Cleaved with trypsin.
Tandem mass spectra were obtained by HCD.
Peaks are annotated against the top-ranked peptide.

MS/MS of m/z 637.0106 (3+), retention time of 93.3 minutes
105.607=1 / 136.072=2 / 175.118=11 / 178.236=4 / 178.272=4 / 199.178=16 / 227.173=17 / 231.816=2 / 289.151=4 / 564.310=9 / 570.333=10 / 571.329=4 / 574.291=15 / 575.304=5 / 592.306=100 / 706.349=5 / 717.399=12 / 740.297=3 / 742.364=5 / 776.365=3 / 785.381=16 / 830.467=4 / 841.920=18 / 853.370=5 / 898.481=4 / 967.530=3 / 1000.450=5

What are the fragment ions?
y1 (175.118), y5 (570.333), y6 (717.399), y8 (967.530), y12²⁺ (706.349), y14²⁺ (785.381), y15²⁺ (841.920), b2 (227.173), a2 (199.178)

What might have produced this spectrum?
ILISAAEEDHIFPANLR
ID confidence: confident

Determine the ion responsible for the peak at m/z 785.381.
The ion at m/z 785.381 is y14²⁺, corresponding to the last 14 residues (SAAEEDHIFPANLR), charge 2+.

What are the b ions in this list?
b2.

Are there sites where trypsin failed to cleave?
No missed sites.

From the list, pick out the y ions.
y1, y5, y6, y8, y12, y14 and y15.